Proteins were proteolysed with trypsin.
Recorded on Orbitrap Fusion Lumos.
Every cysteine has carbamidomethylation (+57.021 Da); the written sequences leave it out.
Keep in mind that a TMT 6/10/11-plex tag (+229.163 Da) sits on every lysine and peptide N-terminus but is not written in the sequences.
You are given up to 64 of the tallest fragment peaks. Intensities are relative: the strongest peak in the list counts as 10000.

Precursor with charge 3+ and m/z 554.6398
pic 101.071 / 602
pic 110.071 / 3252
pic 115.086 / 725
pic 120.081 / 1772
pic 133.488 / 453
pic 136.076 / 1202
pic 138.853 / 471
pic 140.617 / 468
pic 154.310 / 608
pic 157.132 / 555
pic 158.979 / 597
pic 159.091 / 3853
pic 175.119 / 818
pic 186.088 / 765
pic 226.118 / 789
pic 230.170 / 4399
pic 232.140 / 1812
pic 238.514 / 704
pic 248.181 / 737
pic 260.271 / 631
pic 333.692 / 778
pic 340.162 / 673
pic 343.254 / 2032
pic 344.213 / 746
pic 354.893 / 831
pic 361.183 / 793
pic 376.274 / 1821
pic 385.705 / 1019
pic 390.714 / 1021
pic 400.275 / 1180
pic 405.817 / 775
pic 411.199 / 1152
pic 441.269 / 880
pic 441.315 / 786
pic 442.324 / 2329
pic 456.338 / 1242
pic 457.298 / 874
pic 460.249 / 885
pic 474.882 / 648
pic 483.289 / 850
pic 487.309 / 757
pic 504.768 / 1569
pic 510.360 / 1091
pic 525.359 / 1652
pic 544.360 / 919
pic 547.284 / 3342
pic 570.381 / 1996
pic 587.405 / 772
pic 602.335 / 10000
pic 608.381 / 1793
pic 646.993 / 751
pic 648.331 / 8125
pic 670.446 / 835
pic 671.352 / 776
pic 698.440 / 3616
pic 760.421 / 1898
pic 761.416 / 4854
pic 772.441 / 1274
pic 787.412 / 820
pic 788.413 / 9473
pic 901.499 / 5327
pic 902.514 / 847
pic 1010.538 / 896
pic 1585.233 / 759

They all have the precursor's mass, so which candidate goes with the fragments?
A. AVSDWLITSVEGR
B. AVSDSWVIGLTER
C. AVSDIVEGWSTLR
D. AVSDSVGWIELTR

AVSDWLITSVEGR, candidate A.

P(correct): 0.99
What each peak is:
602.335: b4
788.413: b5
648.331: y6
901.499: b6
761.416: y7
230.170: whole tag
159.091: imm W
547.284: y5
760.421: a5
232.140: y2
400.275: b2
460.249: y4
175.119: y1
361.183: y3
487.309: b3